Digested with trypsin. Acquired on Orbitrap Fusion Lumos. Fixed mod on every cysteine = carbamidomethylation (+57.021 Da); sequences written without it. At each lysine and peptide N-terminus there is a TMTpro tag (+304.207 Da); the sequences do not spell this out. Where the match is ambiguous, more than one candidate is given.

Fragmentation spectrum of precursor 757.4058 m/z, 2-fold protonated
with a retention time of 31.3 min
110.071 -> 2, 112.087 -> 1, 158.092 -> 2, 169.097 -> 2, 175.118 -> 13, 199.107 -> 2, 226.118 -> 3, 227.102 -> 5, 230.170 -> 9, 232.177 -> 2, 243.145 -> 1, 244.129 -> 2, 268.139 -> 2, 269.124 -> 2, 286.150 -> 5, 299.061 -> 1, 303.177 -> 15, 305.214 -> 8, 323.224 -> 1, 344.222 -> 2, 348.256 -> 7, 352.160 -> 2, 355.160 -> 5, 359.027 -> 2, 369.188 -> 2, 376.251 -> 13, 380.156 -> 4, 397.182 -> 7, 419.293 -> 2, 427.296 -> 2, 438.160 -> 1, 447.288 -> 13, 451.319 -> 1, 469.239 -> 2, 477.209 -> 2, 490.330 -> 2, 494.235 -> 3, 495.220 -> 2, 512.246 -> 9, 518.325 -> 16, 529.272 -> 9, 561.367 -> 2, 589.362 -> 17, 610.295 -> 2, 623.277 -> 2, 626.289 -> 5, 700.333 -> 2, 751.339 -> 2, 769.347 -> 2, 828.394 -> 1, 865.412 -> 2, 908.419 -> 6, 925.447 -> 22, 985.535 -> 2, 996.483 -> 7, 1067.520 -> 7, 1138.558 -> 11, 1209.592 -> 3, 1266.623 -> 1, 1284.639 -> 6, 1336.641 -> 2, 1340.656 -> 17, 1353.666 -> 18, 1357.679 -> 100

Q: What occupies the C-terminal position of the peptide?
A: That is arginine (R).

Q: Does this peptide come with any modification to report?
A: The answer is no.

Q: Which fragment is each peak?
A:
Imm-R-NH3	112.087
y1-NH3	158.092
AP internal	169.097
y1	175.118
PE-CO internal	199.107
PAG internal	226.118
PE internal	227.102
GNP internal	269.124
y2-NH3	286.150
y2	303.177
whole tag	305.214
a1	348.256
PEQ internal	355.160
b1	376.251
PAGGN internal	397.182
a2	419.293
b2	447.288
a3	490.330
PAGGNP internal	494.235
y4-NH3	512.246
b3	518.325
y4	529.272
a4	561.367
b4	589.362
y5-NH3	626.289
y6	700.333
y8	828.394
y9-NH3	908.419
y9	925.447
b9	985.535
y10	996.483
y11	1067.520
y12	1138.558

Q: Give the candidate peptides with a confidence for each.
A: AAAAPAGGNPEQR
Est. probability: 99%

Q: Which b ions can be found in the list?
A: b1, b2, b3, b4 and b9.

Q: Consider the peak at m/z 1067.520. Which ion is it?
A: What appears at m/z 1067.520 is y11, namely the last 11 residues (AAPAGGNPEQR), charge 1+.

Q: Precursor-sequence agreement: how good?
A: By calculation the m/z is 757.4057, which means an error of +0.1 ppm.

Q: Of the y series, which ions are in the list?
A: y1, y2, y4, y6, y8, y9, y10, y11 and y12.